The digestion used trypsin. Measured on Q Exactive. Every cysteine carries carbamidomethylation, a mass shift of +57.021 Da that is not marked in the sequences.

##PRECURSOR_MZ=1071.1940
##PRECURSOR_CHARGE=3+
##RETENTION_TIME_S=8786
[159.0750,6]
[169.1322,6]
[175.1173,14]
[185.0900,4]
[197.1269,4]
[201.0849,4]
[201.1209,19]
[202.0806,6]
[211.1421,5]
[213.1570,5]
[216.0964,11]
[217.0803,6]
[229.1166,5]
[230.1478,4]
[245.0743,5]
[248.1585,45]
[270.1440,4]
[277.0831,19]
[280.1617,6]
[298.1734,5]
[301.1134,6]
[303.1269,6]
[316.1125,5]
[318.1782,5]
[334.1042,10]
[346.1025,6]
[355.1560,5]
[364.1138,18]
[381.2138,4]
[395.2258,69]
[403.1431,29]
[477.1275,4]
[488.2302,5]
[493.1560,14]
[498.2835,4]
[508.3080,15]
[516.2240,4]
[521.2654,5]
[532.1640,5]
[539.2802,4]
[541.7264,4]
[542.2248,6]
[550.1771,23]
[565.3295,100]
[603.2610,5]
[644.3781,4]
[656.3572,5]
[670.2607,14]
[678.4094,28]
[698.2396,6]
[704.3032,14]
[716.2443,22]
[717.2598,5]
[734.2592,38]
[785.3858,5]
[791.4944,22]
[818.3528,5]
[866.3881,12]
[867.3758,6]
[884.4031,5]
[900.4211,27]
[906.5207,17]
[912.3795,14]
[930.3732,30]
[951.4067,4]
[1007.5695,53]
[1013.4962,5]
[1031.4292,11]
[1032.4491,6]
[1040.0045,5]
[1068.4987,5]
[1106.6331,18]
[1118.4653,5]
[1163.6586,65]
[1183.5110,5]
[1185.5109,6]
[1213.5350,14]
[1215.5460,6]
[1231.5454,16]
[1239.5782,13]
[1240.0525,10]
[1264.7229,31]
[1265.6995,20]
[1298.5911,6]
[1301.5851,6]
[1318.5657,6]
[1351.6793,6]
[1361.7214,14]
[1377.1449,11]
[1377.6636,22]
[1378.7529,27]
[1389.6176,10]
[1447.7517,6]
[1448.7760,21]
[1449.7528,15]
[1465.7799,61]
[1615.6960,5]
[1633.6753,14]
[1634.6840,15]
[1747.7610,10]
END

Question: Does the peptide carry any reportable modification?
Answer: Reportable modification: yes; oxidation on M3.

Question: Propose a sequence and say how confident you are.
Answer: TDM(+15.99)EGPSPVTSLSAEDISNTGVTDLIGLFTK
Match probability: 0.99

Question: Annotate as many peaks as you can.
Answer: 248.1585 y2 +TK; 395.2258 y3 +F; 508.3080 y4 +L; 565.3295 y5 +G; 678.4094 y6 +I; 791.4944 y7 +L; 906.5207 y8 +D; 1007.5695 y9 +T; 1106.6331 y10 +V; 1163.6586 y11 +G; 1378.7529 y13 +NT; 1465.7799 y14 +S; 217.0803 b2 +TD; 364.1138 b3 +M(+15.99); 493.1560 b4 +E; 550.1771 b5 +G; 734.2592 b7 +PS; 930.3732 b9 +PV; 1031.4292 b10 +T; 1118.4653 b11 +S; 1231.5454 b12 +L; 1318.5657 b13 +S; 1389.6176 b14 +A; 1633.6753 b16 +ED; 230.1478 y2-18; 1361.7214 y13-17; 1447.7517 y14-18; 1351.6793 y27-17^2; 346.1025 b3-18; 532.1640 b5-18; 670.2607 b7-64; 716.2443 b7-18; 866.3881 b9-64; 912.3795 b9-18; 1213.5350 b12-18; 159.0750 internal SA; 169.1322 internal PV-28; 185.0900 internal PS; 197.1269 internal PV; 201.0849 internal AE; 201.1209 internal VT; 202.0806 internal SN; 216.0964 internal NT; 229.1166 internal DI; 245.0743 internal ED; 277.0831 internal M(+15.99)E; 280.1617 internal PVT-18; 298.1734 internal PVT; 303.1269 internal SNT; 316.1125 internal AED; 318.1782 internal GLF; 334.1042 internal M(+15.99)EG; 403.1431 internal SAED; 1634.6840 b16 13C

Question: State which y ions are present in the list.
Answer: y2, y3, y4, y5, y6, y7, y8, y9, y10, y11, y13 and y14.

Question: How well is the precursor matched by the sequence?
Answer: That is an error of +3.5 ppm, since the calculated m/z is 1071.1903.